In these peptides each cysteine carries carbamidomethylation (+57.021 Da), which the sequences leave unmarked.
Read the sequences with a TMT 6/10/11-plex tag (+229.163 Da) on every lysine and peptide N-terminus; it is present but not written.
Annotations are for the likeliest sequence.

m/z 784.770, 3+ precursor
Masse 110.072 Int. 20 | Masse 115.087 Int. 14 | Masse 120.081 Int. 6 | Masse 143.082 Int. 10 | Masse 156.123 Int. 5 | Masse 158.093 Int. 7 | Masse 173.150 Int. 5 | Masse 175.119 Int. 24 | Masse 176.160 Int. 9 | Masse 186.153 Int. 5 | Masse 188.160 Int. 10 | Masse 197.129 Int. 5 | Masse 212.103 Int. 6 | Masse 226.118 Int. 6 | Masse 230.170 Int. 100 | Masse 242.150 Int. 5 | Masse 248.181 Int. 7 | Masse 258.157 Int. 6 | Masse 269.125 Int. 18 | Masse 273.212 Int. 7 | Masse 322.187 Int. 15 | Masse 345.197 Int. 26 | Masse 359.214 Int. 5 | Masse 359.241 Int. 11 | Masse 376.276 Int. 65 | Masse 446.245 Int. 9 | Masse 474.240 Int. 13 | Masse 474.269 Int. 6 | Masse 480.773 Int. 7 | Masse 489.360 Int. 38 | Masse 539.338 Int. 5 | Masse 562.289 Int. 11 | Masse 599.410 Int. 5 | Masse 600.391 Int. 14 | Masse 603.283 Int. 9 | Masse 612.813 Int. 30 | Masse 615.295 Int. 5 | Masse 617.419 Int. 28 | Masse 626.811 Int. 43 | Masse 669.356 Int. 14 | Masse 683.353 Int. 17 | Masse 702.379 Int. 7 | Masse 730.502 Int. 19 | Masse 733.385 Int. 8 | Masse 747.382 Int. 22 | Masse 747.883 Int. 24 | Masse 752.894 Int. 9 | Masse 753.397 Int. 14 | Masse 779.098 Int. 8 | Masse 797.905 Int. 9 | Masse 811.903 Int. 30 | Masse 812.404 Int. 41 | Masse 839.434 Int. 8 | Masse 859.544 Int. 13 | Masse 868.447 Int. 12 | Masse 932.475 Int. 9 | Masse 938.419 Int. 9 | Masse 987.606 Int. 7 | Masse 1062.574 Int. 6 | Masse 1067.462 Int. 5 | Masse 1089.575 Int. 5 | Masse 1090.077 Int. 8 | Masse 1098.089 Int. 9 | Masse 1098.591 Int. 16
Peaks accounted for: {"intact tag": 230.170, "int(LQ)": 242.150, "b1": 345.197, "y1": 376.276, "a2": 446.245, "b2": 474.240, "b4++": 480.773, "y2": 489.360, "b5++": 562.289, "y3-H2O": 599.410, "y3-NH3": 600.391, "b3": 603.283, "y3": 617.419, "b6++": 626.811, "b7++": 683.353, "y4": 730.502, "b8++": 747.382, "b8++ M+1": 747.883, "precursor-NH3+++": 779.098, "b9++": 811.903, "b9++ M+1": 812.404, "y5": 859.544, "b10++": 868.447, "b11++": 932.475, "y6": 987.606}
Peptide: DEEKM(+31.99)ELQEIQLK
Reliability: uncertain, 45%
Alternative assignments: DEEKM(+31.99)EIQEIQLK (uncertain, 45%)
These differ only by I and L, which have the same mass.

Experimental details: Sample from Mus musculus. Sample details: strain: C57BL/6 background; material: tibialis anterior muscle; health: mixed: healthy and Duchenne muscular dystrophy models; time: 16 weeks of age; multiplexed genotypes: wild type, mdx, mdx52 (3 mice each); fraction: IEF fraction 31. The proteins had been digested by trypsin. Acquisition: HCD on Q Exactive.